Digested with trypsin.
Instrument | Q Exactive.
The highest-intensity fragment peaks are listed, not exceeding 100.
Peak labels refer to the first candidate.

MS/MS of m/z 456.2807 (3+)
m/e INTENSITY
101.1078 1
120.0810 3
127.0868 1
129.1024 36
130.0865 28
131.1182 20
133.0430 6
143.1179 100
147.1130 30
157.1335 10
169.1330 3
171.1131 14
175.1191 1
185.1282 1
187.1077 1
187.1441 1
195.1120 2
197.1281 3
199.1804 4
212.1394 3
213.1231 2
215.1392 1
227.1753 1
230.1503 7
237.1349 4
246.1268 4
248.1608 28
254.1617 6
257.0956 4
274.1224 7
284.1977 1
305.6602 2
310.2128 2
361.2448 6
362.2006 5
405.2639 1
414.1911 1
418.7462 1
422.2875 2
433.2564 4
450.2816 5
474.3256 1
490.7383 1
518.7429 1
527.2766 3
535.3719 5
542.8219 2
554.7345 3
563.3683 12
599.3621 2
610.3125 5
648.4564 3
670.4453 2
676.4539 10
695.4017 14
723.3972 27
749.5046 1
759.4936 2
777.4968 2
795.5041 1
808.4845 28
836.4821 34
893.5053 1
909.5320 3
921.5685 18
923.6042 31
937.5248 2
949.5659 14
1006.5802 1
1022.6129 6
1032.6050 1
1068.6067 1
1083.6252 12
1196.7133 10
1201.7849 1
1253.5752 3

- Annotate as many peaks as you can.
  a2	143.1179
y1-18	129.1024
y8	923.6042
y1	147.1130
y1-17	130.0865
y2	248.1608
b2	171.1131
y9	1083.6252
int. PRPVI	563.3683
y10	1196.7133
int. PRPVIL	676.4539
y2-18	230.1503
int. LC[+57.0215]	274.1224
int. PR	254.1617
y3	361.2448
C(cam) immonium	133.0430
parent-18^3+	450.2816
int. LL-28	199.1804
int. LC[+57.0215]-28	246.1268
int. LC[+57.0215]PR	527.2766
int. PV	197.1281
int. PV-28	169.1330
int. PVI	310.2128
y6	670.4453
int. LT	215.1392
int. LL	227.1753
int. C[+57.0215]PR	414.1911
b3	284.1977
b8	893.5053
K immonium	101.1078
y7-17^2+	405.2639
int. LT-28	187.1441
b9	1006.5802
y4	474.3256

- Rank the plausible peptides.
  GLLC[+57.0215]PRPVILTK
Confidence: 0.99